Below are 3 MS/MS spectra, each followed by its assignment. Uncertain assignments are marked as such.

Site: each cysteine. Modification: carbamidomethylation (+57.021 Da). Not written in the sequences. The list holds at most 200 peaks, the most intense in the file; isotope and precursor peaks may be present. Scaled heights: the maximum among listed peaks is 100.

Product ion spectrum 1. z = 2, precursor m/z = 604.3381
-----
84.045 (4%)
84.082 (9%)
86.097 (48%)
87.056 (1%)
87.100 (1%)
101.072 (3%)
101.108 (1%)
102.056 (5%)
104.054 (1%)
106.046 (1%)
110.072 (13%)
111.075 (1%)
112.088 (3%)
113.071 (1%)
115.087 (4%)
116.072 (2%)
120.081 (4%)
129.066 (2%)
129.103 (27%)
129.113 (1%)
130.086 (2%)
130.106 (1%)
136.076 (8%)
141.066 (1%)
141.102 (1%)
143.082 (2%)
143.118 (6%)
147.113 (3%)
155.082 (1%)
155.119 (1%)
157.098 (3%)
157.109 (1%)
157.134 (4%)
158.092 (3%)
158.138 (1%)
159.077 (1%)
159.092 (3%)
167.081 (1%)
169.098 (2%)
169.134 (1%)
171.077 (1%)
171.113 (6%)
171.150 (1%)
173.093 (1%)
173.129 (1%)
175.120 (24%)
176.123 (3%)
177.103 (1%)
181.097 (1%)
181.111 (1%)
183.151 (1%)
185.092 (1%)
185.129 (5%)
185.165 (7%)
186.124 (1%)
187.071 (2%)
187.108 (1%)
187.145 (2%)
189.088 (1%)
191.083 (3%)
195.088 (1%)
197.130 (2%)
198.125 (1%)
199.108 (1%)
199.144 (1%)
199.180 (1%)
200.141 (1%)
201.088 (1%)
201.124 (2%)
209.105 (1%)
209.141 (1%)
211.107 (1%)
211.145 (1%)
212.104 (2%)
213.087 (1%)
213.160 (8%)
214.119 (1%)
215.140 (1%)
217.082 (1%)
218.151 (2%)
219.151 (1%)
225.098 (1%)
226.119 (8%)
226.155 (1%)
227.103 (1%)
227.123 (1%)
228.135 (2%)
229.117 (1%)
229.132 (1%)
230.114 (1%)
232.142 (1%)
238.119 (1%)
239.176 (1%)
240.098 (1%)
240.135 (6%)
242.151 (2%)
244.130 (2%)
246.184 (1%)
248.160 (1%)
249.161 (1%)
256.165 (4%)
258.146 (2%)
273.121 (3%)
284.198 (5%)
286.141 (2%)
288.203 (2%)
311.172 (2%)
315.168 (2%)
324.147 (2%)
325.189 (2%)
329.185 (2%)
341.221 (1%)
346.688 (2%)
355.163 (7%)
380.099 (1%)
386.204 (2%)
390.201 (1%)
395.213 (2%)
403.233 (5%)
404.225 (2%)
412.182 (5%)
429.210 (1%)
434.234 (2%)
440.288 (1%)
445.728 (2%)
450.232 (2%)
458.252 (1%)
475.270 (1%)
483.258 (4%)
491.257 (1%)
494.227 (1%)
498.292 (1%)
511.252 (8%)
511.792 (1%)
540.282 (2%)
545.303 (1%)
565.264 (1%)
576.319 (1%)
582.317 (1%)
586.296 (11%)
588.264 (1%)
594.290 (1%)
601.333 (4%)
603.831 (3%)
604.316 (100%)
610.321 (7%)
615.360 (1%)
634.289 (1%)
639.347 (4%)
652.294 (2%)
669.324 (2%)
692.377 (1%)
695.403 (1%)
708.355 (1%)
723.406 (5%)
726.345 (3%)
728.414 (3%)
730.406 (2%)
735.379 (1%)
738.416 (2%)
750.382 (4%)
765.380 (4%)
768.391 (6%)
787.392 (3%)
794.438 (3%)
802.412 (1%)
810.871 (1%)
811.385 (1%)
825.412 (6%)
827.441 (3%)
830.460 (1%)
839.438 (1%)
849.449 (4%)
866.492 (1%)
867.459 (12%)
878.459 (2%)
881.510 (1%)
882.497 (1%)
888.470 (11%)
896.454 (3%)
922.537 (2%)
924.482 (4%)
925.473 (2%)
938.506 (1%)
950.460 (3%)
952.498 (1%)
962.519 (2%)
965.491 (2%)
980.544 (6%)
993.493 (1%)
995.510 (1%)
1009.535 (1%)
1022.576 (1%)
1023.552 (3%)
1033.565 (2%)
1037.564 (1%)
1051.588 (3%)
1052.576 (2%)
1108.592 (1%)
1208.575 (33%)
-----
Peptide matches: unidentified

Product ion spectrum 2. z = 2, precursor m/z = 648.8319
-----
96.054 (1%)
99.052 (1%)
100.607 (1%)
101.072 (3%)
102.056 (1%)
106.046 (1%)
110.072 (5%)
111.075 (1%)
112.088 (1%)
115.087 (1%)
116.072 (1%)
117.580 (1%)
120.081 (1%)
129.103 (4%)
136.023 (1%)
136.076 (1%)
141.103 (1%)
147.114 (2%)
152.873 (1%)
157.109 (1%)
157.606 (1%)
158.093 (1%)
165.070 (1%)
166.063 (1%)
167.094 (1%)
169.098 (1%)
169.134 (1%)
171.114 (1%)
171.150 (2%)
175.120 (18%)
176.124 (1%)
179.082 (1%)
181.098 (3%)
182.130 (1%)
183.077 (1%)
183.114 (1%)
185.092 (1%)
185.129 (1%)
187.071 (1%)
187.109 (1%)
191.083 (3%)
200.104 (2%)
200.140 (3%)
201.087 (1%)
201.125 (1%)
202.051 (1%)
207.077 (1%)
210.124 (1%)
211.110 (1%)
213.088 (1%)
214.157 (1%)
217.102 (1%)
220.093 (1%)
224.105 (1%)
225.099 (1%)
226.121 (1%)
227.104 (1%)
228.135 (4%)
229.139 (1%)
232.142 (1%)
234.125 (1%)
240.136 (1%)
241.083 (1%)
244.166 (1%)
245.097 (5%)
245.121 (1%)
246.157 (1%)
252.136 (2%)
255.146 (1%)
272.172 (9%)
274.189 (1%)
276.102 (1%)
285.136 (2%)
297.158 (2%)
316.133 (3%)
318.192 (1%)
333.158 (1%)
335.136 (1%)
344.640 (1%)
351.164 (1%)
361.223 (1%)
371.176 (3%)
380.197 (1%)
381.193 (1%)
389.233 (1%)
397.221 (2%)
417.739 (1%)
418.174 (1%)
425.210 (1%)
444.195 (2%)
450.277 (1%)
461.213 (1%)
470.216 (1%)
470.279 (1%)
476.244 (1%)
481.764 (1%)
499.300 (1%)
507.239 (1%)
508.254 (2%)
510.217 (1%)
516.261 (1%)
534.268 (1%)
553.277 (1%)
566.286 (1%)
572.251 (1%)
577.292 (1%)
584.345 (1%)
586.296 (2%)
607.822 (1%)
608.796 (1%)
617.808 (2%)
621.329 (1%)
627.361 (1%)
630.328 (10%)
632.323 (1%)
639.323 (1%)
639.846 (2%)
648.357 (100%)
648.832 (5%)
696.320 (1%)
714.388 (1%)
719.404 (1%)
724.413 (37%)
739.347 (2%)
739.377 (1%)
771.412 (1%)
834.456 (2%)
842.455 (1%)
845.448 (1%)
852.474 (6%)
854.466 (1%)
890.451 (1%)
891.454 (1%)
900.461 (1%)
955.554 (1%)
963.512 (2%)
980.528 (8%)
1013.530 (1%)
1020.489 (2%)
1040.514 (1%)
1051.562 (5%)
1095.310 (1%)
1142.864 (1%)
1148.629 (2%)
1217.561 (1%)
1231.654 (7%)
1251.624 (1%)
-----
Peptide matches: unassigned

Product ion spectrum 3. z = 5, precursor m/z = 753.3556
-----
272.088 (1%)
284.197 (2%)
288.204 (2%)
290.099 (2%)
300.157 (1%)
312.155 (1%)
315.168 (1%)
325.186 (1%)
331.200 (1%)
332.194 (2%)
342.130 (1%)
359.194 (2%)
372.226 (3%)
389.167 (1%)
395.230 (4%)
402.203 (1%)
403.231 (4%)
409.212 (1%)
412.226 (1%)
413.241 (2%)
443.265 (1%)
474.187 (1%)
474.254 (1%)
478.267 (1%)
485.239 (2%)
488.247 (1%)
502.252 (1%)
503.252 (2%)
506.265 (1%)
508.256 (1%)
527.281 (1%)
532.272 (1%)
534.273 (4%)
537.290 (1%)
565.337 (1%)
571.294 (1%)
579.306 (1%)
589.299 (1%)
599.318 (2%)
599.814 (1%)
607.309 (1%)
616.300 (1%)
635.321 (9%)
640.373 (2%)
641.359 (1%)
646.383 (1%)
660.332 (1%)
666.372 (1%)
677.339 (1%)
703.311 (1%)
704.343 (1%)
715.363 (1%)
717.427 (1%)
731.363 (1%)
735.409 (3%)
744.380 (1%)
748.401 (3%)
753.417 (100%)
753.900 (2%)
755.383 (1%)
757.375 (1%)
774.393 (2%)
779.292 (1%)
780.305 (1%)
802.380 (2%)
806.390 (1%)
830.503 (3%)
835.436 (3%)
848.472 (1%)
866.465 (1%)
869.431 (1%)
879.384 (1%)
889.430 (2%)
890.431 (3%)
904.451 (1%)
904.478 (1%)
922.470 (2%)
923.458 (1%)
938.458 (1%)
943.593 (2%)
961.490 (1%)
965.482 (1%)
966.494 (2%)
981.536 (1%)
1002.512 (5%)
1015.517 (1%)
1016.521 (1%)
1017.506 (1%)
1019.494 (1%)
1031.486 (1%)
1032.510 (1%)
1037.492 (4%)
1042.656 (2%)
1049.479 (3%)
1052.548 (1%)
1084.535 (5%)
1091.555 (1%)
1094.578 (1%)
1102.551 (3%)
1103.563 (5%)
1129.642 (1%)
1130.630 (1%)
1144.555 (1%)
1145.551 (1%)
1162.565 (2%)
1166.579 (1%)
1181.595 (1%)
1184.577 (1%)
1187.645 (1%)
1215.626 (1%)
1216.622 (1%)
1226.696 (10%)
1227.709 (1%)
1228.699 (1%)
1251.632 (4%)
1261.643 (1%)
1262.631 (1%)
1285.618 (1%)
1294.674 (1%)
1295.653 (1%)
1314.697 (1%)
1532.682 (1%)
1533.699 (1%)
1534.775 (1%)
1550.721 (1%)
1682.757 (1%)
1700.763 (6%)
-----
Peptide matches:
1. GILEYTEDQIVSSDIVNWPASCTFDSSLTMAQGK (prob. 99%)
Ion assignments: 332.194 [y3 +QGK] | 403.231 [y4 +A] | 534.273 [y5 +M] | 635.321 [y6 +T] | 748.401 [y7 +L] | 835.436 [y8 +S] | 922.470 [y9 +S] | 1037.492 [y10 +D] | 1184.577 [y11 +F] | 1285.618 [y12 +T] | 1532.682 [y14 +SC] | 1700.763 [y16 +PA] | 284.197 [b3 +GIL] | 413.241 [b4 +E] | 806.390 [b7 +YTE] | 1049.479 [b9 +DQ] | 1162.565 [b10 +I] | 1261.643 [b11 +V] | 1550.721 [b14 +SSD] | 315.168 [y3-NH3] | 409.212 [y8-H2O^2] | 904.451 [y9-H2O] | 1019.494 [y10-H2O] | 1682.757 [y16-H2O] | 395.230 [b4-H2O] | 1144.555 [b10-H2O] | 272.088 [int(SSD-H2O)] | 290.099 [int(SSD)] | 389.167 [int(VSSD)] | 474.187 [int(TEDQ)] | 1145.551 [b10-H2O+i]

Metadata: The sample comes from Streptomyces rimosus subsp. rimosus. Cleavage enzyme: trypsin. Acquisition instrument: Q Exactive HF. These are deconvoluted peaks, so an ion of higher charge, the precursor included, can appear at its 1+ m/z.